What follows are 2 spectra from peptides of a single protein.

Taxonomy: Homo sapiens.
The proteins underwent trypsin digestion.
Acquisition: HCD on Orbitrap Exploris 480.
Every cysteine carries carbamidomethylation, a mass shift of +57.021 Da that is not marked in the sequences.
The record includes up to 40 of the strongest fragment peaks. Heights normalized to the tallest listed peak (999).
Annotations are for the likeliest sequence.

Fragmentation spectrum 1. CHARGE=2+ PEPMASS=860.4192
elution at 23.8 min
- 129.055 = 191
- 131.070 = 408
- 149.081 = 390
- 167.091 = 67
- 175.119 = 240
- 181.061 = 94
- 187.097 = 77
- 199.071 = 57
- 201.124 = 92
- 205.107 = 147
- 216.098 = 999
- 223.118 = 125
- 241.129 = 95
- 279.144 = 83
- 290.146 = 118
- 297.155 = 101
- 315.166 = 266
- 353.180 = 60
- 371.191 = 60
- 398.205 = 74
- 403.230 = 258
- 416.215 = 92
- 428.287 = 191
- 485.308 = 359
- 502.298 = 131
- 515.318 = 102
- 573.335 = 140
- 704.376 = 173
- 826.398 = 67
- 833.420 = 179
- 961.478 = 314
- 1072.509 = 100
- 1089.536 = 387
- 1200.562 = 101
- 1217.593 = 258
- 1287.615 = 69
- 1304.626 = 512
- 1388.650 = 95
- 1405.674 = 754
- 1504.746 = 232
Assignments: y1 175.12, y2 290.15, y3 403.23, y4 502.30, y5 573.34, y6 704.38, y7 833.42, y8 961.48, y9 1089.54, y10 1217.59, y11 1304.63, y12 1405.67, y13 1504.75, b2 216.10, b3 315.17, b4 416.22, y9-NH3 1072.51, y10-NH3 1200.56, y12-NH3 1388.65, b2-NH3 199.07, b3-H2O 297.16, b4-H2O 398.21, internal VT 201.12
Candidates, best first:
1) SQVTSQQQEMAVLDR	99%

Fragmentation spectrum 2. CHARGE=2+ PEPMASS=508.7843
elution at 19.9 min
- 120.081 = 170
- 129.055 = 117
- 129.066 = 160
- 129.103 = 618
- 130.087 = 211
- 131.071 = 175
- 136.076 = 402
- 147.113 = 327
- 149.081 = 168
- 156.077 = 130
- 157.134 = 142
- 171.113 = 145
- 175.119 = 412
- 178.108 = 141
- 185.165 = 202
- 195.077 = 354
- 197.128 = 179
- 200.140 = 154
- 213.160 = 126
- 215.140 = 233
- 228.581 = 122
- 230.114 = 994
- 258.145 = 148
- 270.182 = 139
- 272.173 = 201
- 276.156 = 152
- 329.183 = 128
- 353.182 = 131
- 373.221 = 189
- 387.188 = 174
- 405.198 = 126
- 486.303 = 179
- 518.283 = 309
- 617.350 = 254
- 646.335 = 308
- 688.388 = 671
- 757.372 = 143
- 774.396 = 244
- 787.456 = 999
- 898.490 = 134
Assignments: y1 147.11, y2 276.16, y3 405.20, y4 518.28, y5 617.35, y6 688.39, y7 787.46, b2 230.11, b3 329.18, y1-H2O 129.10, y1-NH3 130.09, y2-H2O 258.15, y3-H2O 387.19, y8-NH3 898.49, internal VA 171.11, internal VL-CO 185.17, internal VL 213.16, internal VAV 270.18
Candidates, best first:
1) TQVAVLEEK	99%

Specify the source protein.
Centriolin (CNTRL, Q7Z7A1).